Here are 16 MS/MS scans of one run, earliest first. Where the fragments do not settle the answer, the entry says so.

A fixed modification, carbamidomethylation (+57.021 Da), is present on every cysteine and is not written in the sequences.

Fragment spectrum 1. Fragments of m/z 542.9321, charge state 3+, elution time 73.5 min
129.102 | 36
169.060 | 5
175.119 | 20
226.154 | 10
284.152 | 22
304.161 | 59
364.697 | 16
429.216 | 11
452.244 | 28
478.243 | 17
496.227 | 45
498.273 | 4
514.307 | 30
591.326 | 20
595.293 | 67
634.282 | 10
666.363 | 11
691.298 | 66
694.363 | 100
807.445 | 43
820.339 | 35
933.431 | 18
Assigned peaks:
175.119  y1 +R
304.161  y2 +E
634.282  y5 +NTD
691.298  y6 +G
820.339  y7 +E
933.431  y8 +L
169.060  b2 +AN[-17.0265]
496.227  b5 +GNR
595.293  b6 +V
694.363  b7 +V
807.445  b8 +L
666.363  a7
Interpretation: AN[-17.0265]GNRVVLEGNTDER
Posterior probability: 55%
Next best: ANGN[-17.0265]RVVLEGNTDER [20%]
These differ only in where the modification sits.

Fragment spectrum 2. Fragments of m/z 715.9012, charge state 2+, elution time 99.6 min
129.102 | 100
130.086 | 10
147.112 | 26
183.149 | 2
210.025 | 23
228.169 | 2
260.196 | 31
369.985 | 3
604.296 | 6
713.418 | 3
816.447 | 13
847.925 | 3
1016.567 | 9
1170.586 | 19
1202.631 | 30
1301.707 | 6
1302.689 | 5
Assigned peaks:
147.112  y1 +K
260.196  y2 +I
604.296  y5 +NDD
816.447  y7 +VI
1016.567  y9 +SI
1202.631  y11 +GE
1301.707  y12 +V
228.169  b2 +KV
713.418  b7
1170.586  b11
129.102  y1-H2O
130.086  y1-NH3
Interpretation: KVGESIVINDDIK selected as M+1
Posterior probability: 95%

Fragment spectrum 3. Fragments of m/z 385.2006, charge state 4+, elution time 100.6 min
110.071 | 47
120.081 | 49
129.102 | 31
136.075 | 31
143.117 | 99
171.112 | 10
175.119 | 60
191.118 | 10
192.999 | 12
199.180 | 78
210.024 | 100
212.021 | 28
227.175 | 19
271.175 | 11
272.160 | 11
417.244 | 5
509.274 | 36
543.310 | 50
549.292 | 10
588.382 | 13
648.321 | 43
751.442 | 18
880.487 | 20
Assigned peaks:
175.119  y1 +R
588.382  y5
751.442  y6 +Y
880.487  y7 +E
509.274  y8^2 +H
648.321  y10^2 +DY
110.071  immonium H
136.075  immonium Y
Interpretation: AGLDYHEYATLKR selected as M+1
Posterior probability: 99%

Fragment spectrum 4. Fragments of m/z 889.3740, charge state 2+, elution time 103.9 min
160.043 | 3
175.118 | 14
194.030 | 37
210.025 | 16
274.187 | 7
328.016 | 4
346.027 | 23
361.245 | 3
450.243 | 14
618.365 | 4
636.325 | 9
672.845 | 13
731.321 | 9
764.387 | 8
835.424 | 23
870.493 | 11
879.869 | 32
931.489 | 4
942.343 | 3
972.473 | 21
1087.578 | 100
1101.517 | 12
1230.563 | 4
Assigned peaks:
175.118  y1 +R
450.243  y3 +FQ
636.325  y4 +W
764.387  y5 +Q
835.424  y6 +A
972.473  y7 +H
1101.517  y8 +E
1230.563  y9 +E
731.321  y11^2 +CA
942.343  b8
879.869  parent-H2O^2
Interpretation: EADCAEEHAQWFQR selected as M+1
Posterior probability: 99%

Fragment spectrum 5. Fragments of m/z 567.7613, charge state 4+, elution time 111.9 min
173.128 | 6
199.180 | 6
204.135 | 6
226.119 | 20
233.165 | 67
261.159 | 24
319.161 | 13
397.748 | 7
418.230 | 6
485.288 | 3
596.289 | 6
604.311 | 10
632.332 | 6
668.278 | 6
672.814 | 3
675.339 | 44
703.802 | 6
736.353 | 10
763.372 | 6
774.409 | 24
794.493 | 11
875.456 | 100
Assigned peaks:
204.135  y2 +GK
319.161  y3 +N[+0.9840]
418.230  y4 +V
632.332  y6 +DV
763.372  y7 +M
668.278  b11^2
703.802  b12^2 +A
Interpretation: AKYHGYDNEQEAVMDVVN[+0.9840]GK
Posterior probability: 90%

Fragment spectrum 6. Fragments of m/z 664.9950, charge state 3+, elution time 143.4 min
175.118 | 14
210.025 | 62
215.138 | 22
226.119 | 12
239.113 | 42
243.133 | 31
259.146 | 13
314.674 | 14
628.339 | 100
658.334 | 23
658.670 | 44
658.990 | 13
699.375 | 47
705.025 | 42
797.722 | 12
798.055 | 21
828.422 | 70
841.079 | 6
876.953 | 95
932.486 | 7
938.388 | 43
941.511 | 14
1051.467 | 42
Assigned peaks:
175.118  y1 +R
628.339  y5
314.674  y5^2
699.375  y6 +A
828.422  y7 +E
941.511  y8 +L
938.388  b8
1051.467  b9 +I
658.990  parent-NH3^3
215.138  internal EI-CO
226.119  internal PQ
243.133  internal EI
Interpretation: KMEGYEAEILEAPQVER selected as M+1
Posterior probability: 90%

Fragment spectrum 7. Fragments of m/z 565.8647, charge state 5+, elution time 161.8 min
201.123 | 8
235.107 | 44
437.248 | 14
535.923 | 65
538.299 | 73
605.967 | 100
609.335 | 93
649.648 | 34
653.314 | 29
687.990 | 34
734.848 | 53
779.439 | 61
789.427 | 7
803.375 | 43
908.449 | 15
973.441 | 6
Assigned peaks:
653.314  y11^2
734.848  y12^2 +Y
803.375  y13^2 +H
535.923  y13^3
908.449  y15^2 +PL
605.967  y15^3
649.648  y16^3 +M
687.990  y17^3 +D
201.123  b2 +TV
Interpretation: TVDFGGWDMPLHYGSQVEEHHQVR selected as M+1
Posterior probability: 90%

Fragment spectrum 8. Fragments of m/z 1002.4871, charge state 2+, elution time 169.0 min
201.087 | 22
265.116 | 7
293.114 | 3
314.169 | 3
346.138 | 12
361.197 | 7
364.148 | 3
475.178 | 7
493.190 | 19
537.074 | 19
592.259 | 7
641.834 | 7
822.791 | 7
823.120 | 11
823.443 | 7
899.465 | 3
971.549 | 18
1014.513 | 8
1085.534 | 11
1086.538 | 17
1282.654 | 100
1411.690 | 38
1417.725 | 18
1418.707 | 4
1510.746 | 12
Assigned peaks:
361.197  y2 +WR
1086.538  y8
1282.654  y10 +PV
641.834  y10^2
1411.690  y11 +E
1510.746  y12 +V
293.114  b2 +EY
364.148  b3 +A
493.190  b4 +E
592.259  b5 +V
346.138  b3-H2O
475.178  b4-H2O
265.116  a2
201.087  internal AE
Interpretation: EYAEVEPVYAAYKEWR selected as M+1
Posterior probability: 90%

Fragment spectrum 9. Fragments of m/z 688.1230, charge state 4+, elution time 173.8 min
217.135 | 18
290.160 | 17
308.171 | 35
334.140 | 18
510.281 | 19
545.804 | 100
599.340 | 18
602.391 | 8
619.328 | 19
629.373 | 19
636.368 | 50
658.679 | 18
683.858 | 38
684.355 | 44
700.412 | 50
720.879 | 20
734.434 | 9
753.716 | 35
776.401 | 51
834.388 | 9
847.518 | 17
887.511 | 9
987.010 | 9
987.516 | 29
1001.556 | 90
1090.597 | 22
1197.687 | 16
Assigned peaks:
602.391  y6
887.511  y9 +GEV
1001.556  y10 +N
1197.687  y12 +PV
599.340  y12^2
734.434  b6
847.518  b7 +L
510.281  b9^2 +N[+0.9840]G
1090.597  b10 +A
545.804  b10^2
619.328  b11^2 +F
683.858  b12^2 +E
776.401  b14^2 +GQ
334.140  internal FEG
684.355  b12^2 13C
Interpretation: RLHLVDLN[+0.9840]GAFEGQPVNGEVVTAIAK selected as M+1
Posterior probability: 90%

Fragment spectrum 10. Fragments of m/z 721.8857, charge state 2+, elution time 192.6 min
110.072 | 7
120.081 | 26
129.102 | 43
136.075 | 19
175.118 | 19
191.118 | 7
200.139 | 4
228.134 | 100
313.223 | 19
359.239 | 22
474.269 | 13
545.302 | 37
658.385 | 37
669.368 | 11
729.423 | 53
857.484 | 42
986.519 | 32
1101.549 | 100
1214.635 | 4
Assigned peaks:
175.118  y1 +R
359.239  y3 +AL
474.269  y4 +D
545.302  y5 +A
658.385  y6 +L
729.423  y7 +A
857.484  y8 +Q
986.519  y9 +E
1101.549  y10 +D
1214.635  y11 +I
228.134  b3 +GGL
200.139  a3
Interpretation: GGLIDEQALADALR selected as M+1
Posterior probability: 99%

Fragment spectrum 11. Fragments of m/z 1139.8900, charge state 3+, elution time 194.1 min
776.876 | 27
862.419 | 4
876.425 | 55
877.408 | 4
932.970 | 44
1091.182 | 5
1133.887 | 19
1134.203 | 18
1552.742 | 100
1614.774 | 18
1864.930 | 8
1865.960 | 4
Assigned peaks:
1552.742  y13
776.876  y13^2
1614.774  b13
876.425  b14^2 +H
1864.930  b15 +L
932.970  b15^2
1133.887  parent-NH3^3
Interpretation: YVNEVAYREFITEHLPQNEFFGESVRDK selected as M+1
Posterior probability: 60%

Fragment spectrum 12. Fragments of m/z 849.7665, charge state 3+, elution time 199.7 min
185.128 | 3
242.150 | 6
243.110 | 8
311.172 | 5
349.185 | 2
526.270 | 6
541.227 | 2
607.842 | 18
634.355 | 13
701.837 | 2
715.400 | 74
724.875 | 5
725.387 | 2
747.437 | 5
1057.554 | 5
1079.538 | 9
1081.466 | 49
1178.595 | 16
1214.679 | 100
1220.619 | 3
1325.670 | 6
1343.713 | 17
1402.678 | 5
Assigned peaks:
715.400  y6
1057.554  y9 +DNI
1220.619  y10 +Y
185.128  b2 +AL
242.150  b3 +G
1079.538  b10
1178.595  b11 +V
1325.670  b12 +F
724.875  y12-H2O^2
Interpretation: ALGLQDMHNVVFYDNIPTLQEK selected as M+2
Posterior probability: 90%

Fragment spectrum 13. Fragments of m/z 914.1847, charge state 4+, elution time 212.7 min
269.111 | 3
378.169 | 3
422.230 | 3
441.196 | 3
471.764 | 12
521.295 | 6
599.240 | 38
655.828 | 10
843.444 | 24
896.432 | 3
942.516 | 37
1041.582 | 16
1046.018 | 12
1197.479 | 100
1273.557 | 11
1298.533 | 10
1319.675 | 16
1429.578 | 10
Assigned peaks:
1197.479  y10
599.240  y10^2
843.444  b9
422.230  b9^2
942.516  b10 +V
471.764  b10^2
1041.582  b11 +V
521.295  b11^2
1319.675  b13 +YD
441.196  internal DPDL
Interpretation: GAARPGFSVVVYDPDLDQVIDLQPCEDAYASER selected as M+1
Posterior probability: 55%

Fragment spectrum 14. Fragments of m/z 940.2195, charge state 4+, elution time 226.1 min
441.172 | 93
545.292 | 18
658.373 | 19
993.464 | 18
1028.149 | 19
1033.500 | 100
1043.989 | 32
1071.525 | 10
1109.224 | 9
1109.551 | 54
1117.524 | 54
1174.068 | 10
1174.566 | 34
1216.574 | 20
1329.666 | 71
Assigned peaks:
993.464  y17^2
1043.989  y18^2 +T
1117.524  y19^2 +F
1174.068  y20^2 +L
1329.666  y23^2 +PTL
1033.500  y27^3
545.292  b6
658.373  b7 +I
441.172  internal PNND
1174.566  y20^2 13C
Interpretation: VASSSLIPNNDPTLLFTNAGMNQFKDCFLGAEKR selected as M+2
Posterior probability: 55%

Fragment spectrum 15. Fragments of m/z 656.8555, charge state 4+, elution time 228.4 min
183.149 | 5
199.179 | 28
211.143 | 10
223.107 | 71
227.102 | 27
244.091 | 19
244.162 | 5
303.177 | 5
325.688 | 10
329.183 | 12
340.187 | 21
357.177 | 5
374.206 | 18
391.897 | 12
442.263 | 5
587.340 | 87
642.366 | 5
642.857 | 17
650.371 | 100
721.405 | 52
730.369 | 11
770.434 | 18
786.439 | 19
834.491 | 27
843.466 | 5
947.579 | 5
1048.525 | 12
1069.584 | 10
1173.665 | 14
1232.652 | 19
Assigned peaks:
303.177  y3 +AGR
650.371  y6 +PHI
325.688  y6^2
721.405  y7 +A
834.491  y8 +L
947.579  y9 +L
1173.665  y11 +PE
587.340  y11^2
391.897  y11^3
642.366  y12-H2O^2
642.857  y12-NH3^2
223.107  a2
183.149  internal PI-CO
211.143  internal PI
227.102  internal PE
244.091  internal DQ
340.187  internal PEL
357.177  internal LDQ
374.206  internal YPI
Interpretation: SYPIYIGEGLLDQPELLAPHIAGR selected as M+2
Posterior probability: 90%

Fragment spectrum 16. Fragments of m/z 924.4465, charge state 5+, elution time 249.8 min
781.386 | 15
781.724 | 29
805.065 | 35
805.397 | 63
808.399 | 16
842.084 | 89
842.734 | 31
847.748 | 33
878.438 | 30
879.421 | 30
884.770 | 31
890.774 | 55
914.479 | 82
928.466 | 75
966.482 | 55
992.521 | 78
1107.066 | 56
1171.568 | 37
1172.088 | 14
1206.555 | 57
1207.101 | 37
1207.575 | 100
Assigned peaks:
808.399  y13^2
914.479  y15^2 +LV
992.521  y17^2 +GV
1107.066  y19^2 +ND
1171.568  y20^2 +E
781.386  y20^3
1207.101  y21^2 +A
805.065  y21^3
847.748  y22^3 +Q
890.774  y23^3 +E
928.466  y24^3 +L
1206.555  b10
781.724  y20^3 13C
805.397  y21^3 13C
Interpretation: KDPPFDMEFVYSTYLLEQAENDGVLVVNRPQSLRDCNEK selected as M+2
Posterior probability: 85%

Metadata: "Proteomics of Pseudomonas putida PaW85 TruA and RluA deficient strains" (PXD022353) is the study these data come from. organism=Pseudomonas putida KT2440. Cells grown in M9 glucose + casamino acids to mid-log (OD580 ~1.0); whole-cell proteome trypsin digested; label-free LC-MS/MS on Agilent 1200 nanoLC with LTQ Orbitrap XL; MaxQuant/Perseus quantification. Sample conditions: strain: PaW85 (KT2440 isogenic); material: whole cells; genotype: wild type; medium: M9 glucose + casamino acids; time: mid-log phase. Enzyme used for proteolysis: trypsin. Instrument of acquisition: LTQ Orbitrap XL.